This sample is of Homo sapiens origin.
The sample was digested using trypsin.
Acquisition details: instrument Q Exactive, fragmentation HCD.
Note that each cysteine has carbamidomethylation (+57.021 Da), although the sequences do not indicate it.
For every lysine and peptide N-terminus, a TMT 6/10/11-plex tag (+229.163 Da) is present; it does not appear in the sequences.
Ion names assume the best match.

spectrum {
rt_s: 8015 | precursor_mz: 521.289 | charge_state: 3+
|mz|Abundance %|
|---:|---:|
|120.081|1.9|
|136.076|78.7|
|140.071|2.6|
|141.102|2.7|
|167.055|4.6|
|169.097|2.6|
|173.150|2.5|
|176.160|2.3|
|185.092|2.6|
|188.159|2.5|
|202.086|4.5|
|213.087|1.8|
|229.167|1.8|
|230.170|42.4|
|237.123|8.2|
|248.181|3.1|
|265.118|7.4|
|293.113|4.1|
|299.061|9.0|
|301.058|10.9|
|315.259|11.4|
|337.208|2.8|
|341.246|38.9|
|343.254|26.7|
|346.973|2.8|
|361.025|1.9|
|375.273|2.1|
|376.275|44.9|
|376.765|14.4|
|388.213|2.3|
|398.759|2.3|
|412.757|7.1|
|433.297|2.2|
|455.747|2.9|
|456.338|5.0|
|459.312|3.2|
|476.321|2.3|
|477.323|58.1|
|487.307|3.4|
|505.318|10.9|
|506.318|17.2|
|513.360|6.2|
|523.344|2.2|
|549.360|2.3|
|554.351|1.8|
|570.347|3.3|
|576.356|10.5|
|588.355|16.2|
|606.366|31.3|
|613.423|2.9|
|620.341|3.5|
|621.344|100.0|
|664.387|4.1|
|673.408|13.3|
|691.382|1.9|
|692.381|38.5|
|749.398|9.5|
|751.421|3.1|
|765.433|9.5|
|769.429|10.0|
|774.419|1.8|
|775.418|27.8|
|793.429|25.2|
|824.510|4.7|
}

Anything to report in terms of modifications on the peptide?
No modifications to list.

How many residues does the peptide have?
Residues: 9.

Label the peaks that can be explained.
b3 621.344, imm. Y 136.076, y2 477.323, y1 376.275, cleaved tag 230.170, b4 692.381, y3 606.366, b5-H2O 775.418, b1 343.254, b5 793.429, b2 506.318, y3-H2O 588.355, a1 315.259, y4 769.429, a5 765.433, TY-CO internal 237.123, TY internal 265.118, a4 664.387, YE internal 293.113, y2-H2O 459.312, y4-H2O 751.421

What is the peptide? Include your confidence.
  LYDATYETK: 0.99

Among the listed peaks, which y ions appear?
y1, y2, y3 and y4.

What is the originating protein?
Cofilin-1 (CFL1, P23528), residues 84 to 92 (other genes whose proteins hold it: 1).